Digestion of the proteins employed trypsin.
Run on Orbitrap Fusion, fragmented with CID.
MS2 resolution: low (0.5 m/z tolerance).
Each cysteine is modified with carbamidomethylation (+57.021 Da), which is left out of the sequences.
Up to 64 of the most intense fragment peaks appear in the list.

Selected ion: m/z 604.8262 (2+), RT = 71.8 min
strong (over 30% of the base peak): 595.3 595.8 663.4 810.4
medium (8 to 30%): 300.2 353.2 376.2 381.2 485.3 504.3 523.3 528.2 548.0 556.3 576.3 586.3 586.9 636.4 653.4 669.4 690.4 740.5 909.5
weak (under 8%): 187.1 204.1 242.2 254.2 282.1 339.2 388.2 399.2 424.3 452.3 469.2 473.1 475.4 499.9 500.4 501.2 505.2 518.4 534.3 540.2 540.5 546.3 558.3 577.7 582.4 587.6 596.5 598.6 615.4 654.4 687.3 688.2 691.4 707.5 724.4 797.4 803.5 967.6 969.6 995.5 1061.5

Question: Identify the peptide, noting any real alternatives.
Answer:
  EGIVFSTVTAGK, probability 99%

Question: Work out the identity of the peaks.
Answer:
  595.8 parent-H2O 2+
  810.4 y8
  663.4 y7
  909.5 y9
  528.2 b5-H2O
  381.2 b4-H2O
  300.2 b3
  376.2 y4
  576.3 y6
  399.2 b4
  1061.5 y11-H2O
  475.4 y5
  518.4 a5
  546.3 b5
  282.1 b3-H2O
  204.1 y2
  558.3 y6-H2O
  615.4 b6-H2O

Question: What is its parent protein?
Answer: Peptidase S49 domain-containing protein (AB1Y20_006471, A0AB34IYK5), residues 473 to 484.